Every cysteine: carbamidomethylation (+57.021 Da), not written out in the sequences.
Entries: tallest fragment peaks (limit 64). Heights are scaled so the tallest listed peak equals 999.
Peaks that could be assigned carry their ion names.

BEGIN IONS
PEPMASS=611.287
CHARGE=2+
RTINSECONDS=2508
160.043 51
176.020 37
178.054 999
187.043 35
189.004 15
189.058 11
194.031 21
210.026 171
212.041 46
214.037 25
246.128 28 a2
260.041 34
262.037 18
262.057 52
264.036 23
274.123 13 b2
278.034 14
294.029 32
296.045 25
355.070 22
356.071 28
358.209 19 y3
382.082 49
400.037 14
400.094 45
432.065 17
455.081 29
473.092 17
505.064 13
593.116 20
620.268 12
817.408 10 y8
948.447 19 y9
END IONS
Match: CLMSSDGLPNK, 90%
Molecular formula: C49H84N14O18S2
Theoretical neutral mass: 1220.5529 Da
Bond coverage: 3 of 10
Protein's organism: Homo sapiens

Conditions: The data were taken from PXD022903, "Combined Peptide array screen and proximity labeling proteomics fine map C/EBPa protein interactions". The sample under study is from Homo sapiens. Conditions of this sample: strain: NB4; material: cells; extract: neutravidin pulldown of biotinylated proteins; method: BioID, label-free DDA, Q Exactive HF-X. Cleavage enzyme: trypsin. Peptides were fragmented with HCD.